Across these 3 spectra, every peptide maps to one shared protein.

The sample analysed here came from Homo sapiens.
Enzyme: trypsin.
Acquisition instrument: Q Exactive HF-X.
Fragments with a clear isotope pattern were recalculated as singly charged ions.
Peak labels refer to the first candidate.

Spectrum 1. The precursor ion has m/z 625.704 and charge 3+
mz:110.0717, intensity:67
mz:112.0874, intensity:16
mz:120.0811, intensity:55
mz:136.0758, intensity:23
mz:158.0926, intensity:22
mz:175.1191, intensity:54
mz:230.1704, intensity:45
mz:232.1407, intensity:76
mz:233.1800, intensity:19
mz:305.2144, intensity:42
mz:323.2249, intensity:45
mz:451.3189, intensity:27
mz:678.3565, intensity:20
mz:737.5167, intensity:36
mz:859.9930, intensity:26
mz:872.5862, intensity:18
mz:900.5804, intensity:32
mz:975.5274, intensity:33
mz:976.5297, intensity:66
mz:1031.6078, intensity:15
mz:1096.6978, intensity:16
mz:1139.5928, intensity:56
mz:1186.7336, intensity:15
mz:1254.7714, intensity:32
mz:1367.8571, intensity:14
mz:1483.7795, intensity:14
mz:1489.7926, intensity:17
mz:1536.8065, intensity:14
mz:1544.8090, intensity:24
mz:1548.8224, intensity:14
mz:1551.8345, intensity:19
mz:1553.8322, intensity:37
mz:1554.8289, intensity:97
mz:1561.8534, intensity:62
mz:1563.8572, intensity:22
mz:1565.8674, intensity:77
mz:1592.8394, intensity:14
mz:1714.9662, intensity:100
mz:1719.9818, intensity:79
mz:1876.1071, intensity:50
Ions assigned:
y1	175.1191
y2	232.1407
y6	678.3565
y9	975.5274
b1	737.5167
b2	900.5804
b4	1096.6978
b6	1254.7714
b7	1367.8571
y1-NH3	158.0926
a2	872.5862
immonium R-NH3	112.0874
immonium F	120.0811
immonium Y	136.0758
whole tag	305.2144
First choice: (+304.21)-K(+304.21)YPVTGLFEGR
Assignment confidence: 99%

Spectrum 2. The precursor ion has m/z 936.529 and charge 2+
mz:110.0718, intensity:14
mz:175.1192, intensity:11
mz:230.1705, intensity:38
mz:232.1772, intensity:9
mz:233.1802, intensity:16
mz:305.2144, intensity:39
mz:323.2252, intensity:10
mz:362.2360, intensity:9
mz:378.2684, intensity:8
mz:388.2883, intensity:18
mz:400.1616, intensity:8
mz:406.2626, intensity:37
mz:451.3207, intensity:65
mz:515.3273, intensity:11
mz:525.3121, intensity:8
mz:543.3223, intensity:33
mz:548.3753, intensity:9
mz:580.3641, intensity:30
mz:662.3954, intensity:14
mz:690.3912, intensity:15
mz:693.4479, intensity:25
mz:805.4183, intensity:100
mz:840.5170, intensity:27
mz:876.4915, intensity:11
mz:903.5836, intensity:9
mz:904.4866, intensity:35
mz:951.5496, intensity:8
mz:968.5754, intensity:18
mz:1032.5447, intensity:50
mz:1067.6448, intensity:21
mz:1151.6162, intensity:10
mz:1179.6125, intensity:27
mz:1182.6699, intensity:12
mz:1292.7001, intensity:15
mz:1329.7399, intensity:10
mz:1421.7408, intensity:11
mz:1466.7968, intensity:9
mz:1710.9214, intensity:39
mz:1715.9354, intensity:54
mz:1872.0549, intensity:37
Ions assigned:
y1	451.3207
y2	580.3641
y3	693.4479
y4	840.5170
y5	968.5754
y6	1067.6448
y7	1182.6699
y8	1329.7399
y9	1466.7968
b1	406.2626
b2	543.3223
b3	690.3912
b4	805.4183
b5	904.4866
b6	1032.5447
b7	1179.6125
b8	1292.7001
b9	1421.7408
y5-NH3	951.5496
b2-H2O	525.3121
a1	378.2684
a2	515.3273
a3	662.3954
a5	876.4915
a7	1151.6162
precursor	1872.0549
internal HFD	400.1616
immonium H	110.0718
whole tag	305.2144
First choice: (+304.21)-THFDVQFLEK(+304.21)
Assignment confidence: 99%

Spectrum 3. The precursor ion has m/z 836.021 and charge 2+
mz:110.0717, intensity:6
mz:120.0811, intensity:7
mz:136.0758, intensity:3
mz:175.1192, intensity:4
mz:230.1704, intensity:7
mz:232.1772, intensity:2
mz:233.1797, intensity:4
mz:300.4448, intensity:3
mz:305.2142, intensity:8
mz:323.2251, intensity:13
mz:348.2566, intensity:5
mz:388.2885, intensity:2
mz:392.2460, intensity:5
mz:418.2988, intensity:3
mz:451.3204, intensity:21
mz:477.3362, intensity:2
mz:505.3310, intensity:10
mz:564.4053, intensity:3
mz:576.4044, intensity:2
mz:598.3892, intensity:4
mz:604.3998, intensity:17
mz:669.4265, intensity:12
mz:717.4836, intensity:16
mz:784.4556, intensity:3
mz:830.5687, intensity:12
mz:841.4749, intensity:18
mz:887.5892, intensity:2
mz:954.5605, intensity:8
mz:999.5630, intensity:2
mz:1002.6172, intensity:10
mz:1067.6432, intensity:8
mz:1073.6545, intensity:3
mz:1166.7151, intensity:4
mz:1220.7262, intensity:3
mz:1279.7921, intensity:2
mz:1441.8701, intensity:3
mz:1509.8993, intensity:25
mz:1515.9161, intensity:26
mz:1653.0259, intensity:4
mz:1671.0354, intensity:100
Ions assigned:
y1	451.3204
y2	598.3892
y3	669.4265
y4	784.4556
y5	841.4749
y6	954.5605
y7	1067.6432
y8	1166.7151
y9	1279.7921
b1	392.2460
b2	505.3310
b3	604.3998
b4	717.4836
b5	830.5687
b6	887.5892
b7	1002.6172
b8	1073.6545
b9	1220.7262
a2	477.3362
a3	576.4044
precursor	1671.0354
immonium F	120.0811
whole tag	305.2142
First choice: (+304.21)-SLVLIGDAFK(+304.21)
Assignment confidence: 99%

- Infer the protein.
  Myomesin-2 (MYOM2, P54296).

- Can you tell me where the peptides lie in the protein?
  THFDVQFLEK (274-283), KYPVTGLFEGR (441-451), SLVLIGDAFK (1102-1111).

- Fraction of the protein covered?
  covered=31; length=1465 residues; coverage=2%